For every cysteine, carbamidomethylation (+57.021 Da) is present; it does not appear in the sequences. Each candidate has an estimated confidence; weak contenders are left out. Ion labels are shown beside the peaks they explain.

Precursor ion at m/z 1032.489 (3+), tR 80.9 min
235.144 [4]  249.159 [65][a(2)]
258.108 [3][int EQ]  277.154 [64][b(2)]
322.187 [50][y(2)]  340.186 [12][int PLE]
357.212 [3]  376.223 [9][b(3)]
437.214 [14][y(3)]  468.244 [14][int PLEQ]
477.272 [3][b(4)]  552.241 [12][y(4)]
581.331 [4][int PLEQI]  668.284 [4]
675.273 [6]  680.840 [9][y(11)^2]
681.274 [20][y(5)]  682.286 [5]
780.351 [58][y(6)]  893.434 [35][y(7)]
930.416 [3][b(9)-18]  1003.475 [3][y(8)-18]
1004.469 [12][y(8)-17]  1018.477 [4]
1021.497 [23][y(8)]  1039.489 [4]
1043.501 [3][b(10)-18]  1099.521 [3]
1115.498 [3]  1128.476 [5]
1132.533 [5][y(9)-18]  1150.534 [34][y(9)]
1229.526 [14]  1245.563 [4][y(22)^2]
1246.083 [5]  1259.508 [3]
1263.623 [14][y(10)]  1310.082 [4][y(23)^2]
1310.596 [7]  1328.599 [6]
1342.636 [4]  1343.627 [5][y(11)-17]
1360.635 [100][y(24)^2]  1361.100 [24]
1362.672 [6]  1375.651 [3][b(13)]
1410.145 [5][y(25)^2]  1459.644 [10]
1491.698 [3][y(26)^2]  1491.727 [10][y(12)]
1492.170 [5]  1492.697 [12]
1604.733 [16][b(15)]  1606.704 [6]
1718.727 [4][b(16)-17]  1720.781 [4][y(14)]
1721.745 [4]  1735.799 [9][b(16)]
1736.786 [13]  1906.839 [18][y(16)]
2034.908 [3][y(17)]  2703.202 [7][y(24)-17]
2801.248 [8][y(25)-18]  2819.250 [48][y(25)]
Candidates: {"IYVTEN(-nh3)GTSLKGENDMPLEQIVEDDFR": "likely"}

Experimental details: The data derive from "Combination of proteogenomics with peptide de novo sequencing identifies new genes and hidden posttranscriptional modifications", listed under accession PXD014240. Organism(s): Sordaria macrospora. Sample details: strain: R19027 (wild type); genotype: wild type; genome: PRJNA391581; material: mycelium; time: 7 days; medium: BMM liquid medium; method: trypsin digestion, pH 8. Proteolysis: trypsin.